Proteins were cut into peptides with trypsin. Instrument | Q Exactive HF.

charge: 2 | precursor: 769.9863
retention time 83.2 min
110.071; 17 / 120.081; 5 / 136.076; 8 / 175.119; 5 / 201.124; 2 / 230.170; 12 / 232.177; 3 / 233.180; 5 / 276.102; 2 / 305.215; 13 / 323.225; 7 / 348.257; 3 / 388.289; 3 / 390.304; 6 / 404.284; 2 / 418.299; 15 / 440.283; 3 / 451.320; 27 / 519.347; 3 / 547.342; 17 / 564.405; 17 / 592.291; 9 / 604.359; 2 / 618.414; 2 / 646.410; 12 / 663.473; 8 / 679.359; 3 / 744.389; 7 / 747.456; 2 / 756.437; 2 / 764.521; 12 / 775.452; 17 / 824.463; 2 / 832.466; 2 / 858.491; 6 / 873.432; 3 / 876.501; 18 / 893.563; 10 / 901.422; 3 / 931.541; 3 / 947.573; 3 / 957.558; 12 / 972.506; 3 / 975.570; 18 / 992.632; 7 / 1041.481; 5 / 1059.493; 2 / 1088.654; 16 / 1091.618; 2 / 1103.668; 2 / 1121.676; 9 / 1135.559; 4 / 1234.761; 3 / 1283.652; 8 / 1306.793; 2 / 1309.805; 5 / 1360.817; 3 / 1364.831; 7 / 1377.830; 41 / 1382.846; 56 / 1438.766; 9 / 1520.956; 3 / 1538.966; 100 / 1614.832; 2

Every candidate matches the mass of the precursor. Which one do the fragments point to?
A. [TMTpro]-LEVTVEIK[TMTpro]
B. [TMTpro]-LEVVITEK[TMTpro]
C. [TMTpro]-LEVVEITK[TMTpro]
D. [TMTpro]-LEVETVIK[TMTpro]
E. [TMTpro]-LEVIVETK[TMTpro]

[TMTpro]-LEVETVIK[TMTpro], choice D. The b and y ions that match come to 11 for A, 8 for B, 8 for C, 14 for D and 8 for E.

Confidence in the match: 99%
Marked peaks: 1538.966 p, 451.320 y(1), 876.501 b(5), 975.570 b(6), 547.342 b(2), 564.405 y(2), 775.452 b(4), 1088.654 b(7), 418.299 b(1), 305.215 whole tag, 957.558 b(6)-H2O, 764.521 y(4), 646.410 b(3), 893.563 y(5), 1121.676 y(7), 663.473 y(3), 992.632 y(6), 390.304 a(1), 858.491 b(5)-H2O, 947.573 a(6), 519.347 a(2), 618.414 a(3), 1103.668 y(7)-H2O, 747.456 a(4)